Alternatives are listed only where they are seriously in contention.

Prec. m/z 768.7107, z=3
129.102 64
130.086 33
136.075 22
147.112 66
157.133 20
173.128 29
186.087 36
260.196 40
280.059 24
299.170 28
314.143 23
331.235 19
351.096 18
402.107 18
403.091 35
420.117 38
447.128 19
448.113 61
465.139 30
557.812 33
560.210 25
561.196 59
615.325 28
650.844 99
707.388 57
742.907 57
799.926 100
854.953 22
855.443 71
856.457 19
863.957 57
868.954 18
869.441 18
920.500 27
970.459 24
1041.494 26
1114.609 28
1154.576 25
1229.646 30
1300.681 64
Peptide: QC(triox)ANLQNAIADAEQRGELALK (0.90)
Formula: C93H158N30O36S | Calculated mass: 2303.1176 Da | Precursor mass error: -3.2 ppm | Bonds covered: 13 of 20 | Protein match: Keratin, type II cytoskeletal 5 (KRT5, P13647) | Residues: 406-426 | Protein's organism: Homo sapiens | Observed mass: 2303.110 Da
Peak assignments:
129.102 y1-H2O
130.086 y1-NH3
147.112 y1
186.087 internal-AN
260.196 y2
280.059 b2
299.170 internal-ANL
314.143 internal-QNA
331.235 y3
351.096 b3
447.128 b4-H2O
448.113 b4-NH3
465.139 b4
557.812 y10++
560.210 b5-H2O
561.196 b5-NH3
615.325 y11++
650.844 y12++
707.388 y13++
742.907 y14++
799.926 y15++
854.953 y16-H2O++
855.443 y16-NH3++
863.957 y16++
920.500 y17++
1114.609 y10
1229.646 y11
1300.681 y12

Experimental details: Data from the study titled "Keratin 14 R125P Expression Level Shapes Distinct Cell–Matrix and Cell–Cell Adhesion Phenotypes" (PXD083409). Origin (species): Homo sapiens. Experimental condition: material: integrin adhesion complexes from keratinocytes; time: 72 h culture; extract: DTBP-crosslinked integrin adhesion complex isolation, in-gel trypsin digestion. Digest: trypsin. The measurements were made on Q Exactive HF.